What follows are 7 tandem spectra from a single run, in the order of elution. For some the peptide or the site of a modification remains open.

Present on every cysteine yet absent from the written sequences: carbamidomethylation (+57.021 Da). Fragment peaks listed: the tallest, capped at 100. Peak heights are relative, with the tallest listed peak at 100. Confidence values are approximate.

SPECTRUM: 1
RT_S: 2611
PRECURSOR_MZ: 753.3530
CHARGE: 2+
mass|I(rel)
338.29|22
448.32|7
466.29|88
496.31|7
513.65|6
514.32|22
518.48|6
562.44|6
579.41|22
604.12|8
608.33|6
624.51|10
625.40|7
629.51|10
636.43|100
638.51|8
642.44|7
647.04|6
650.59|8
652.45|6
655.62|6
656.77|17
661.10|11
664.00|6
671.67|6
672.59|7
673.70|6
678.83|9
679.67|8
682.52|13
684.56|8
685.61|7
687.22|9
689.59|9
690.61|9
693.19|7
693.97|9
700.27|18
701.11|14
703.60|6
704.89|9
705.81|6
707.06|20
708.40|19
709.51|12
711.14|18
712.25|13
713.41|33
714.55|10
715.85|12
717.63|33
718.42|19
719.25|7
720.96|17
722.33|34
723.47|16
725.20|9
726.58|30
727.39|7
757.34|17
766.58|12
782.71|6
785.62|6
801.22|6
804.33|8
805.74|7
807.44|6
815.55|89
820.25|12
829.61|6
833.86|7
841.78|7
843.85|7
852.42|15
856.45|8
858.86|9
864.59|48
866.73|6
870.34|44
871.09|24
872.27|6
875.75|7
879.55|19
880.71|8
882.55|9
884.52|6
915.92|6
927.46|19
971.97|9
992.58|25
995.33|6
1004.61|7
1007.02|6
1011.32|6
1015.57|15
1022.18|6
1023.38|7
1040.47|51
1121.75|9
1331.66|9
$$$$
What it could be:
* [Formyl]-NAGNEQDLGIQYR	highly likely, 90%
Monoisotopic mass: 1504.6906 Da
Precursor error: +0.5 ppm
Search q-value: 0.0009
Peak labels:
y2 +YR	338.29
y3 +Q	466.29
y4 +I	579.41
y5 +G	636.43
y7 +DL	864.59
y8 +Q	992.58
y9 +E	1121.75
y11²⁺ +GN	647.04
y12²⁺ +A	682.52
b5	514.32
b6 +Q	642.44
b7 +D	757.34
b8 +L	870.34
b9 +G	927.46
b10 +I	1040.47
b12 +QY	1331.66
y3-H2O	448.32
y4-NH3	562.44
b5-H2O	496.31
b8-H2O	852.42

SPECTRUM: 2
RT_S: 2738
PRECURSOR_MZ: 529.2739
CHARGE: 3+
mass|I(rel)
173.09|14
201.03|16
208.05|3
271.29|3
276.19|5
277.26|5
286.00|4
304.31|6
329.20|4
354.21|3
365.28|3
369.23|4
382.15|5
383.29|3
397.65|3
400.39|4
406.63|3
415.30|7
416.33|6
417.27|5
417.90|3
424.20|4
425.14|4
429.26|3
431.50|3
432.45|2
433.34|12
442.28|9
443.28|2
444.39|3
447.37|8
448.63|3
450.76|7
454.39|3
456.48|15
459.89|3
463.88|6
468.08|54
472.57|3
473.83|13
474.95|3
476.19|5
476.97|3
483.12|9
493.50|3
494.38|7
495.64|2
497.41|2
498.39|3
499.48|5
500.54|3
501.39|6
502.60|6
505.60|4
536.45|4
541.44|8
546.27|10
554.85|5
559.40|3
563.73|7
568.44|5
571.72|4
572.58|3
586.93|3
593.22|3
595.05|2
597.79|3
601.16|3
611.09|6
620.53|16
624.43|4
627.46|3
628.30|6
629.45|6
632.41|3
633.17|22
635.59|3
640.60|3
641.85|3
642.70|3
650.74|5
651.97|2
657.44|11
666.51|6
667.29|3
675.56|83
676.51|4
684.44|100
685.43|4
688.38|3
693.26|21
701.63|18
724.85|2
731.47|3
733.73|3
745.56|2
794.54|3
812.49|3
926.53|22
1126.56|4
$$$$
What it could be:
* TVQIEAST[Dehydrated]VEIEER	more likely than not, 80%
* TVQIEAS[Dehydrated]TVEIEER	less likely, 10%
Peak labels (top candidate):
y2 +ER	304.31
y3 +E	433.34
y4 +I	546.27
y5 +E	675.56
y12²⁺	693.26
b2 +TV	201.03
b3 +Q	329.20
b4 +I	442.28
b8	812.49
b9²⁺ +V	456.48
y5-H2O	657.44
y8-H2O	926.53
y11-H2O²⁺	620.53
y12-H2O²⁺	684.44
b9-H2O²⁺	447.37
b12-H2O²⁺	633.17
a2	173.09
b4+i	443.28
y5+i	676.51

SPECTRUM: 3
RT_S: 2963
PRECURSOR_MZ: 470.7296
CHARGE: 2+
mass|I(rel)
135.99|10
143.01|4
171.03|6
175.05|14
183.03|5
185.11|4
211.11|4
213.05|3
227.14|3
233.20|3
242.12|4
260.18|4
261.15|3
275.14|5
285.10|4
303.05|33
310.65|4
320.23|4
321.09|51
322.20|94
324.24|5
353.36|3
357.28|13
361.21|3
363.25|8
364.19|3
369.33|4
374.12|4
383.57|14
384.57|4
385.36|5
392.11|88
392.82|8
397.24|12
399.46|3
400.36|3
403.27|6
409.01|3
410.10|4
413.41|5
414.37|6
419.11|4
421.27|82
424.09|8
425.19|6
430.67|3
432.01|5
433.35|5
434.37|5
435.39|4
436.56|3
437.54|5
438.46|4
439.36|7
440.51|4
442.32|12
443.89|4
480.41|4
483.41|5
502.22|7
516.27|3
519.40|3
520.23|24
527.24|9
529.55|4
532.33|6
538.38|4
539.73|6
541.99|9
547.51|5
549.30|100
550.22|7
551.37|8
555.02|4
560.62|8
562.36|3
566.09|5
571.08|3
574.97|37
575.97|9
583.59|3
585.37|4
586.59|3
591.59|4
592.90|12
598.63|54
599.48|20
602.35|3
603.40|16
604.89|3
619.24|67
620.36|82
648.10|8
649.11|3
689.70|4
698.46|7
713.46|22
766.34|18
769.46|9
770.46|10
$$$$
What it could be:
* [Formyl]-EYAQVFR	highly likely, 90%
Monoisotopic mass: 939.4450 Da
Precursor error: -0.4 ppm
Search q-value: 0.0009
Peak labels:
y1 +R	175.05
y2 +F	322.20
y3 +V	421.27
y4 +Q	549.30
y5 +A	620.36
b2 +[Formyl]-EY	321.09
b3 +A	392.11
b4 +Q	520.23
b5 +V	619.24
b6 +F	766.34
y3-H2O	403.27
y4-NH3	532.33
y5-NH3	603.40
b2-H2O	303.05
b3-H2O	374.12
b4-H2O	502.22
Imm-Y	135.99
y4+i	550.22

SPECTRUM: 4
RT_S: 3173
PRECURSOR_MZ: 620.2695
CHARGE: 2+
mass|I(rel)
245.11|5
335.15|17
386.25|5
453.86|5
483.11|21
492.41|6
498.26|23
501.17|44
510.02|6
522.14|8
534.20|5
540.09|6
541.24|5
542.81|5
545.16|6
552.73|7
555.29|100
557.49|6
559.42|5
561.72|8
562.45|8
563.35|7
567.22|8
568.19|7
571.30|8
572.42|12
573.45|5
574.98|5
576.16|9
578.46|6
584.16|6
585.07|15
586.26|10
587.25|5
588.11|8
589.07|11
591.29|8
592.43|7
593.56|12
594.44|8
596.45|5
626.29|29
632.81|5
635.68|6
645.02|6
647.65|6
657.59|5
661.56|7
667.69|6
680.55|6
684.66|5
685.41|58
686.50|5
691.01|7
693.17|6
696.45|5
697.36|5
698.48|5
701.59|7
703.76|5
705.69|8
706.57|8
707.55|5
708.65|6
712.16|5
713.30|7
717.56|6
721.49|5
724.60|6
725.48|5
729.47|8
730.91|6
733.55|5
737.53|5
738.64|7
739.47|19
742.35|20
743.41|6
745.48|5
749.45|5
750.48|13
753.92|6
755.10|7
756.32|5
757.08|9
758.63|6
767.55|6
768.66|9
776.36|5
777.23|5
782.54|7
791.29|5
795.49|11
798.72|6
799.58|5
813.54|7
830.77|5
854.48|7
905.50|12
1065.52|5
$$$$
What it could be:
* [Formyl]-LDEDLAGYCR	highly likely, 85%
Monoisotopic mass: 1238.5238 Da
Precursor error: +0.6 ppm
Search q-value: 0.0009
Peak labels:
y2 +CR	335.15
y3 +Y	498.26
y4 +G	555.29
y5 +A	626.29
y6 +L	739.47
y7 +D	854.48
b3 +[Formyl]-LDE	386.25
b4 +D	501.17
b6 +LA	685.41
b7 +G	742.35
b8 +Y	905.50
b9 +C	1065.52
b6+i	686.50
b7+i	743.41

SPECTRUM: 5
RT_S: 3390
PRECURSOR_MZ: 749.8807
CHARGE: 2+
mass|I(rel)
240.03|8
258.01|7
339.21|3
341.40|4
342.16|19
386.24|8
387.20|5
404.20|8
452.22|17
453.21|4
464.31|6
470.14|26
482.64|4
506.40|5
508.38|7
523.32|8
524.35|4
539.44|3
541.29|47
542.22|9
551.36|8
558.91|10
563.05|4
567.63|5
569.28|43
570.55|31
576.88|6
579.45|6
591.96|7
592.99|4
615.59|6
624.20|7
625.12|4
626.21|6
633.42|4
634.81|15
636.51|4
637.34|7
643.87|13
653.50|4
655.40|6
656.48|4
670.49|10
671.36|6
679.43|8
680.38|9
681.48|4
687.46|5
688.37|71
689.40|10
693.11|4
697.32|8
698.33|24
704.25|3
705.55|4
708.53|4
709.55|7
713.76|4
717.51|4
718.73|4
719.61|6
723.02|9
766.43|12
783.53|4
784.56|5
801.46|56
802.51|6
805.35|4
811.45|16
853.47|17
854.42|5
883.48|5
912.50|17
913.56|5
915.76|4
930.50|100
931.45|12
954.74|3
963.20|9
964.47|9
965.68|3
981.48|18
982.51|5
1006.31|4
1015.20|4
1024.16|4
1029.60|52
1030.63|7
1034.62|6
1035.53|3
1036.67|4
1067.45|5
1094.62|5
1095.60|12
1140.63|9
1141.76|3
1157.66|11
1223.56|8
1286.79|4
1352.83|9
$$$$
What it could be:
* [Formyl]-IAEQVEIFHQEK	highly likely, 90%
Monoisotopic mass: 1497.7464 Da
Precursor error: +0.3 ppm
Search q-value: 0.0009
Peak labels:
y3 +QEK	404.20
y4 +H	541.29
y5 +F	688.37
y6 +I	801.46
y7 +E	930.50
y8 +V	1029.60
y9 +Q	1157.66
y10²⁺ +E	643.87
b3 +[Formyl]-IAE	342.16
b4 +Q	470.14
b5 +V	569.28
b6 +E	698.33
b7 +I	811.45
b9 +FH	1095.60
b10 +Q	1223.56
b11 +E	1352.83
y3-H2O	386.24
y4-H2O	523.32
y7-H2O	912.50
y9-NH3	1140.63
y9-H2O²⁺	570.55
y10-H2O²⁺	634.81
b4-H2O	452.22
b5-H2O	551.36
b6-H2O	680.38
y4+i	542.22
y5+i	689.40
y6+i	802.51
y7+i	931.45
y8+i	1030.63
y9-NH3+i	1141.76

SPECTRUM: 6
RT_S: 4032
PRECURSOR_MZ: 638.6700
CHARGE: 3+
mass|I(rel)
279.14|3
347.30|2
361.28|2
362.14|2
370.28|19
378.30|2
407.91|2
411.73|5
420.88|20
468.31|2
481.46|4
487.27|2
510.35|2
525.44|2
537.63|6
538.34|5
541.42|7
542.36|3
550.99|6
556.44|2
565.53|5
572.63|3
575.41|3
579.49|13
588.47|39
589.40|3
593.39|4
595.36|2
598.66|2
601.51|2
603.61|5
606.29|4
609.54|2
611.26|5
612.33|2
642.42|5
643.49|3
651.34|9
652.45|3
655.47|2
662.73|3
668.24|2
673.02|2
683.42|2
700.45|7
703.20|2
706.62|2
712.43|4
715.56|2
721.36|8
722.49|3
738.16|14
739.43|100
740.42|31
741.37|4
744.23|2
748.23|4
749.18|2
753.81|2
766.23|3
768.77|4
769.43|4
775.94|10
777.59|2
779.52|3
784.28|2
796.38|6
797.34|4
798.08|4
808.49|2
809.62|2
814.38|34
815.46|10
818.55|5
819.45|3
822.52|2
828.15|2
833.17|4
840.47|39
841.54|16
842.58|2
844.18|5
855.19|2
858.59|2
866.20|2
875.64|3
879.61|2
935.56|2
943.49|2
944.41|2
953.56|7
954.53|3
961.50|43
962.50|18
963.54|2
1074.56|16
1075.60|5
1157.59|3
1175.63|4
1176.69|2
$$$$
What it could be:
* [Formyl]-IHVCLYFITPTGHSLK	highly likely, 90%
Monoisotopic mass: 1912.9869 Da
Precursor error: +0.6 ppm
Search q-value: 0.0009
Peak labels:
y5	541.42
y6 +T	642.42
y7 +P	739.43
y7²⁺	370.28
y8 +T	840.47
y8²⁺	420.88
y9 +I	953.56
y14²⁺	818.55
b2 +[Formyl]-IH	279.14
b3 +V	378.30
b4 +C	538.34
b5 +L	651.34
b6 +Y	814.38
b7 +F	961.50
b8 +I	1074.56
b9 +T	1175.63
b9²⁺	588.47
b6-H2O	796.38
b7-H2O	943.49
b9-H2O²⁺	579.49
y5+i	542.36
y6+i	643.49
b5+i	652.45
y7+i	740.42
b6-H2O+i	797.34
b6+i	815.46
y8+i	841.54
y9+i	954.53
b7+i	962.50
b8+i	1075.60
b9+i	1176.69

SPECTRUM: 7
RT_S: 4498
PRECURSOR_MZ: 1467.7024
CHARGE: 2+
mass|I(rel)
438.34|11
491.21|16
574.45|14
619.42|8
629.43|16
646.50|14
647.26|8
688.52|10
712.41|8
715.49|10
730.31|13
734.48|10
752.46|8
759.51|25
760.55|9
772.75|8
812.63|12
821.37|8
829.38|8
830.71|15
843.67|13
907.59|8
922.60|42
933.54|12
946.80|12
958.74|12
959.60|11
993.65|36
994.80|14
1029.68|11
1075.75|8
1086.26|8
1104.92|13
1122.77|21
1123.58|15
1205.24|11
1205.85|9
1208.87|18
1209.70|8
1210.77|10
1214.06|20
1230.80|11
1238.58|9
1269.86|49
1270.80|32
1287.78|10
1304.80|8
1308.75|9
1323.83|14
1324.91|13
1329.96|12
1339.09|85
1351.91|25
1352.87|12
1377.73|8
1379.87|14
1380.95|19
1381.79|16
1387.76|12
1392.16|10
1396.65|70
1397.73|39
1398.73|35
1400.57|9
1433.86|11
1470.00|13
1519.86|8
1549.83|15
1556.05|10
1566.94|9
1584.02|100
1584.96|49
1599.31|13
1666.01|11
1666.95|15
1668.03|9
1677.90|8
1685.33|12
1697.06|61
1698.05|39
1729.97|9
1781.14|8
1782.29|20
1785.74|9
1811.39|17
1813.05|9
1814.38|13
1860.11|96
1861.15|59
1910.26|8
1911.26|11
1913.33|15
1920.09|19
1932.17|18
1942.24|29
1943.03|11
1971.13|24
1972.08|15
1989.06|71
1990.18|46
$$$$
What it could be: unidentified

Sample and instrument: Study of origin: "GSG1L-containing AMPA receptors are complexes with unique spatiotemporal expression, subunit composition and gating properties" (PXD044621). The sample was taken from Rattus norvegicus. Sample details: material: brain membranes; extract: affinity purified protein complexes, in-gel tryptic digest. Proteins were cut into peptides with trypsin. MS/MS acquired on LTQ Orbitrap Elite. Fragment m/z values are accurate only to about 0.5.